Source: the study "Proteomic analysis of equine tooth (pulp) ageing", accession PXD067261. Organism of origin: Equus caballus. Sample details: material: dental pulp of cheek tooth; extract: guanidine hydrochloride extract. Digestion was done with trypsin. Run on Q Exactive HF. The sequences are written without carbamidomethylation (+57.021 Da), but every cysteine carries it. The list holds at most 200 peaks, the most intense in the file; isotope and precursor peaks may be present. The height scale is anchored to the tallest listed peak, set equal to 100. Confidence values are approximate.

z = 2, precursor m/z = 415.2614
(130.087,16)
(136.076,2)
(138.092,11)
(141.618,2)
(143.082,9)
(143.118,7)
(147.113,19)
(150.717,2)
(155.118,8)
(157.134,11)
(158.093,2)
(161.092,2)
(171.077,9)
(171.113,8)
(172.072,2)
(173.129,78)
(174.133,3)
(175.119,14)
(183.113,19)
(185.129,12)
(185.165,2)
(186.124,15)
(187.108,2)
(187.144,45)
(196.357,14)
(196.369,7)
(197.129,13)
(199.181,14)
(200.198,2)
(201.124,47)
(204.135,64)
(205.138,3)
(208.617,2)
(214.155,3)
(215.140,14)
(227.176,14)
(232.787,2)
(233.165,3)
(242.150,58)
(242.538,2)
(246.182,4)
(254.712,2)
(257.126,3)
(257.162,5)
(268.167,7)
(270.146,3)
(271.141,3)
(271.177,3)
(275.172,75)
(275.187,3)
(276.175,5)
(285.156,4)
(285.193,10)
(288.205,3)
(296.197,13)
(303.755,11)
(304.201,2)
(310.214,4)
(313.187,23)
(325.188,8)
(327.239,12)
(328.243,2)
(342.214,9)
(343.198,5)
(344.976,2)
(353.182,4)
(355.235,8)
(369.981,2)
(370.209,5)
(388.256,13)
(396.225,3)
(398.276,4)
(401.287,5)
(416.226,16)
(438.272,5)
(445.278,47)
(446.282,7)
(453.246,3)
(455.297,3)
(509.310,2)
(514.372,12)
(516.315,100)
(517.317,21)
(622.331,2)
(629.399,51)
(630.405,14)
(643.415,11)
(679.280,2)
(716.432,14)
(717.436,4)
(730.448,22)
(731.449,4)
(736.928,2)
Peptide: VTIAGLAGK
Certainty: 0.99
Modifications: none; Precursor error: +1.6 ppm; Explained intensity: 72%; Bonds covered: 8 of 8; Taxon: Equus caballus; Observed mass: 828.508 Da; Residues the ladder does not order: none
Peak assignments: 130.087 (y1-NH3) | 143.118 (int GL-CO) | 147.113 (y1) | 157.134 (int IA-CO) | 171.113 (int GL) | 173.129 (a2) | 174.133 (a2 M+1) | 183.113 (b2-H2O) | 185.129 (int IA) | 186.124 (y2-H2O) | 187.108 (y2-NH3) | 187.144 (int TI-CO) | 197.129 (int TI-H2O) | 201.124 (b2) | 204.135 (y2) | 205.138 (y2 M+1) | 215.140 (int TI) | 242.150 (int IAG) | 257.162 (y3-H2O) | 275.172 (y3) | 276.175 (y3 M+1) | 296.197 (b3-H2O) | 313.187 (int AGLA) | 343.198 (int TIAG) | 355.235 (int IAGL) | 388.256 (y4) | 445.278 (y5) | 446.282 (y5 M+1) | 516.315 (y6) | 517.317 (y6 M+1) | 629.399 (y7) | 630.405 (y7 M+1) | 730.448 (y8) | 731.449 (y8 M+1)